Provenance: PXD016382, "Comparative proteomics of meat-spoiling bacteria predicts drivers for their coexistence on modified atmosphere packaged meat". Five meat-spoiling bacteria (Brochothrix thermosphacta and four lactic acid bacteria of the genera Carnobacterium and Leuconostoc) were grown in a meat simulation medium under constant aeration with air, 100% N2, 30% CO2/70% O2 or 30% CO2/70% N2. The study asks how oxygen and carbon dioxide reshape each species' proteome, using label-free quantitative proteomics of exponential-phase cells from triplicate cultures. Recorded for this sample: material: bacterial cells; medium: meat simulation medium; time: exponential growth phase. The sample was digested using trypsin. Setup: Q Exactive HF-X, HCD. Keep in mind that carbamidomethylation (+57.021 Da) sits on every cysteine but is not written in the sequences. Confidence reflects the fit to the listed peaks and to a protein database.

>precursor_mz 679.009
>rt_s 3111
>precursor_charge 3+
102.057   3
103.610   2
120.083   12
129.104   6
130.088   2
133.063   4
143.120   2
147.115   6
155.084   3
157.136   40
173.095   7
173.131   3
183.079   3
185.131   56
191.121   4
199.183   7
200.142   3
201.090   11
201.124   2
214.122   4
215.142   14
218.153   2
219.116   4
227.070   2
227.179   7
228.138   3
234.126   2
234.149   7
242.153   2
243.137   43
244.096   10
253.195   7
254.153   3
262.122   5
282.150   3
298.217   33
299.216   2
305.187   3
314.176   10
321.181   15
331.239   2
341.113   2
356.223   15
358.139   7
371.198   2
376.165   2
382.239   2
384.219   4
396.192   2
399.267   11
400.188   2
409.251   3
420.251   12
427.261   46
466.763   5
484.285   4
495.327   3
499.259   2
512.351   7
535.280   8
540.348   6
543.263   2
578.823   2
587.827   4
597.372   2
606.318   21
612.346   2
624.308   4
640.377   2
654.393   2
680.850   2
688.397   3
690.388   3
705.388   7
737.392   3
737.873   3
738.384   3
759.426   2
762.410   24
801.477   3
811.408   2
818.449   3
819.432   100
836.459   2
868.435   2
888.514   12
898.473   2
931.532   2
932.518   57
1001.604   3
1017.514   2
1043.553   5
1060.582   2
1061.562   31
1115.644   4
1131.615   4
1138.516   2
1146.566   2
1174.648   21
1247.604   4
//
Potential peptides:
1) EAVNFNLTEEEGHFLASK (90%)
Modifications: none
Molecular formula: C90H135N23O31
Monoisotopic mass: 2033.9694 Da
Order taken from the database: E1-A2, G12-L15
Assignments:
ion	m/z
imm F	120.083
b2	201.090
y2	234.149
a2	173.095
y1	147.115
y1-H2O	129.104
y11	1247.604
y11(2+)	624.308
y3	305.187
b2-H2O	183.079
y13(2+)	737.873
b3-H2O	282.150
a1	102.057
y7	759.426
y10	1146.566
y9	1017.514
y12(2+)	680.850
y1-NH3	130.088
y14(2+)	811.408
y4-NH3(2+)	201.124
y15(2+)	868.435
b4-H2O	396.192
b5-H2O	543.263
Another precursor seems to contribute: AILELGGVADVSSK, charge 2, m/z 679.89; its peaks: b2 185.131, b3 298.217, y3 321.181, y4 420.251, b4 427.261, y5 535.280, b5 540.348, b6 597.372, y6 606.318, b7 654.393, y7 705.388, y8 762.410, y9 819.432, y10 932.518, y11 1061.562, y12 1174.648